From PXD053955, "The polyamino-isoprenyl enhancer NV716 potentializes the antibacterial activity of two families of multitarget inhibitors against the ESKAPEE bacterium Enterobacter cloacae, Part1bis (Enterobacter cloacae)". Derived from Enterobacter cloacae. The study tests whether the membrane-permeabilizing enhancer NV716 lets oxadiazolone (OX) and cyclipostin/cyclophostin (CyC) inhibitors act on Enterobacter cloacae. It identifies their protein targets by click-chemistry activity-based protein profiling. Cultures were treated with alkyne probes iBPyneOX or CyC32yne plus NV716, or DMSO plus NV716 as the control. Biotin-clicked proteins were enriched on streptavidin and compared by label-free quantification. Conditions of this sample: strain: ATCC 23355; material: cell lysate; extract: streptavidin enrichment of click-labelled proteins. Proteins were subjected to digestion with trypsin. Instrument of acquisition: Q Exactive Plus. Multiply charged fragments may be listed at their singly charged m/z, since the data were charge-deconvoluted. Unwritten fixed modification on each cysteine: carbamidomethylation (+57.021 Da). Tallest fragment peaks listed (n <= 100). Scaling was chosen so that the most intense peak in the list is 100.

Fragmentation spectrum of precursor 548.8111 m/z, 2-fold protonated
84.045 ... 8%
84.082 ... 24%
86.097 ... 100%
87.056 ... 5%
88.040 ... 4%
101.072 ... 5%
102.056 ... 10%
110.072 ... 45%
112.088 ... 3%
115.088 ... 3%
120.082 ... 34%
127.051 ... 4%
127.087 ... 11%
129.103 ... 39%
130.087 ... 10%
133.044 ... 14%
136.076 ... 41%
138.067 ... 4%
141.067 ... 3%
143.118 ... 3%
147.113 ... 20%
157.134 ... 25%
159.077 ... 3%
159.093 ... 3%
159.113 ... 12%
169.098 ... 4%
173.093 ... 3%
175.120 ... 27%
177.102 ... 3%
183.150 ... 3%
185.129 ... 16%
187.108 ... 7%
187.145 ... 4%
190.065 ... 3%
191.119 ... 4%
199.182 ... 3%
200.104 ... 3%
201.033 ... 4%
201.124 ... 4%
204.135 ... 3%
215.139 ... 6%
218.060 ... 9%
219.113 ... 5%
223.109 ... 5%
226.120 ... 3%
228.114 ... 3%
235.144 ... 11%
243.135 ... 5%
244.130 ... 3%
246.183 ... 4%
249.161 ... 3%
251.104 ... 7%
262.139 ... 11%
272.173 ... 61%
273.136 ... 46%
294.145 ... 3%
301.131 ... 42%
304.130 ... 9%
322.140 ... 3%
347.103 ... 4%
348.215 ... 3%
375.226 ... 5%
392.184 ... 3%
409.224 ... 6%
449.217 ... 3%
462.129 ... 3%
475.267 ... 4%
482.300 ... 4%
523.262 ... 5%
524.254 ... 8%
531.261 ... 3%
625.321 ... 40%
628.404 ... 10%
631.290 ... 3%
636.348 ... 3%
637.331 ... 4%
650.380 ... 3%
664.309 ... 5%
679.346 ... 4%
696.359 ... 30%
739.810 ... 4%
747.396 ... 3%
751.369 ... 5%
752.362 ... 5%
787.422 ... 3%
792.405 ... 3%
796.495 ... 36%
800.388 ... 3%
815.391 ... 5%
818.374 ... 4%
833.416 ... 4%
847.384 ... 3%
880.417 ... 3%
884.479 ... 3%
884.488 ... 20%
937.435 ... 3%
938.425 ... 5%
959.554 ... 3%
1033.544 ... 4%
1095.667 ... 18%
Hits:
  HYPAPITAVK (99%)
Modified residues: none; Elemental formula: C52H81N13O13; Theoretical neutral mass: 1095.6077 Da; Intensity explained: 40%; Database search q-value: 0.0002; Neutral mass: 1095.608 Da
What each peak is:
| m/z | ion |
|---|---|
| 147.113 | y1 +K |
| 246.183 | y2 +V |
| 628.404 | y6 |
| 796.495 | y8 +PA |
| 959.554 | y9 +Y |
| 301.131 | b2 +HY |
| 129.103 | y1-18 |
| 130.087 | y1-17 |
| 273.136 | a2 |
| 482.300 | internal PITAV |
| 84.082 | imm K-17 |
| 86.097 | imm L/I |
| 110.072 | imm H |
| 136.076 | imm Y |